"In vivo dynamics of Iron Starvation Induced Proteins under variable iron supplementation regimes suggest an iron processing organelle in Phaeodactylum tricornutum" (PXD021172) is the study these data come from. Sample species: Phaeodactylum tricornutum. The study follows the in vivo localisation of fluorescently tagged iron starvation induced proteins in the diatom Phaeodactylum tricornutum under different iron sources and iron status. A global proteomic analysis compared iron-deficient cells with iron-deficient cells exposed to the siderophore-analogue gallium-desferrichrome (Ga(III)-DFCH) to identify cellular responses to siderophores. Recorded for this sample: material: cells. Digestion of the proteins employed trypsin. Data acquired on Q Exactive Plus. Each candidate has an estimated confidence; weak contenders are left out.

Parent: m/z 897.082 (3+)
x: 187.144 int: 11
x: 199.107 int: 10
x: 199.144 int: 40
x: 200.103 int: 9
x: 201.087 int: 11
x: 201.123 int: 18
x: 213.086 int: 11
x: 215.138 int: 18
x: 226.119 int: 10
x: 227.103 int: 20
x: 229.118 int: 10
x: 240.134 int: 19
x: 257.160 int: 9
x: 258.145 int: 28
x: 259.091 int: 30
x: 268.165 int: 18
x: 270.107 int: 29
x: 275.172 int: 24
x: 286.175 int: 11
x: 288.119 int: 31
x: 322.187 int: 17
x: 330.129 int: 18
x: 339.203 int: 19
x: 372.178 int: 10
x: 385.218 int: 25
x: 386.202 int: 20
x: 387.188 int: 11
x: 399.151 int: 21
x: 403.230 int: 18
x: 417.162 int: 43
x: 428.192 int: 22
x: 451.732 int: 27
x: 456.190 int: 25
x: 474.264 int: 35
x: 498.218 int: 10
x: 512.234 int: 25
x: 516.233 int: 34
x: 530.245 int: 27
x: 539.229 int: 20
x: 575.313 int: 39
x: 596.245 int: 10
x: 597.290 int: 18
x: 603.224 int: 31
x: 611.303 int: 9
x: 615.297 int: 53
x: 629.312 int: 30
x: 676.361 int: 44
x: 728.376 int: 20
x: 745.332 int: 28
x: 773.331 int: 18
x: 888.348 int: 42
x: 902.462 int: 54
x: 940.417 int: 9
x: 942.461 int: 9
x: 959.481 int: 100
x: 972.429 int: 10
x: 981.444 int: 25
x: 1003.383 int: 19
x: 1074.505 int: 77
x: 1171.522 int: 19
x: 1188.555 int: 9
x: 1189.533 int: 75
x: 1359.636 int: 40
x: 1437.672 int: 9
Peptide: VVSAEEIPDGWM[Oxidation]GLDN[Deamidated]GPETTAQQK (confidence 0.75); else VVSAEEIPDGW[Oxidation]MGLDN[Deamidated]GPETTAQQK (confidence 0.15)
The peaks do not settle the modification site.
Protein: Phosphoglycerate kinase (PGK1, Q9M7P7)
Interpreted peaks for the leading candidate: 199.107 is int PE-CO, 199.144 is b(2), 200.103 is int AQ, 201.087 is int AE, 201.123 is int LD-CO, 213.086 is int PD, 227.103 is int PE, 229.118 is int LD, 257.160 is y(2)-H2O, 258.145 is y(2)-NH3, 259.091 is int EE, 268.165 is b(3)-H2O, 270.107 is int PDG, 275.172 is y(2), 286.175 is b(3), 288.119 is int SAE, 330.129 is int AEE, 339.203 is b(4)-H2O, 372.178 is int EEI, 385.218 is y(3)-H2O, 386.202 is y(3)-NH3, 387.188 is int VSAE, 399.151 is int N[Deamidated]GPE, 403.230 is y(3), 417.162 is int SAEE, 451.732 is y(8) 2+, 456.190 is int PDGW, 474.264 is y(4), 575.313 is y(5), 597.290 is b(6)-H2O, 603.224 is int PDGWM[Oxidation], 615.297 is b(6), 676.361 is y(6), 728.376 is b(7), 745.332 is y(14)-NH3 2+, 902.462 is y(8), 942.461 is y(9)-NH3, 959.481 is y(9), 972.429 is y(18)-H2O 2+, 981.444 is y(18) 2+, 1074.505 is y(10), 1171.522 is y(11)-H2O, 1189.533 is y(11), 1359.636 is y(13)